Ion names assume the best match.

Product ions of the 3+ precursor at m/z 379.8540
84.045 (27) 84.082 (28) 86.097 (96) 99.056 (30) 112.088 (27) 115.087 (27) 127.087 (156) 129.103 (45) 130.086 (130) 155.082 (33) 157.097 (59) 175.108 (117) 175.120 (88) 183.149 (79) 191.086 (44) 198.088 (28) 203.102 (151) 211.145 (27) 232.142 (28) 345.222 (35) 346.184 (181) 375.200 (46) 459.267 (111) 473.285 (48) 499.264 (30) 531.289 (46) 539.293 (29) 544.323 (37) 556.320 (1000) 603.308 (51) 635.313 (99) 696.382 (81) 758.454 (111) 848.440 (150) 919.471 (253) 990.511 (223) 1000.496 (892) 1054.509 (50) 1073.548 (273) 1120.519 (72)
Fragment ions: y8 = 919.471, y9 = 990.511, y7 = 848.440, y5 = 635.313, y1 = 175.120, y3 = 375.200, a2 = 191.086, b2-CH4SO = 155.082, imm R-NH3 = 112.088, imm E-H2O = 84.045
First choice: M[+15.9949]AAGRPYAER - 99%
Mods: oxidation on M1
Monoisotopic mass: 1136.5397 Da
Precursor mass error: +0.4 ppm
Matched intensity: 20%
Bonds covered: 6 of 9
Protein match: ATP synthase gamma chain (atpG, Q9HT19)
Residues: 39-48
Neutral mass: 1136.540 Da

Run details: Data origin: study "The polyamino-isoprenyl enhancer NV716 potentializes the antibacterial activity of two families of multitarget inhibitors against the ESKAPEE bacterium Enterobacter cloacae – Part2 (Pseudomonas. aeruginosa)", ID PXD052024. organism=Pseudomonas aeruginosa BWHPSA046. Conditions of this sample: strain: PAO1; material: total cell lysate; extract: streptavidin enrichment of desthiobiotin-clicked proteins. Enzyme used for proteolysis: trypsin. Run on Q Exactive Plus. The software merged each recognised isotope cluster into one peak at charge 1.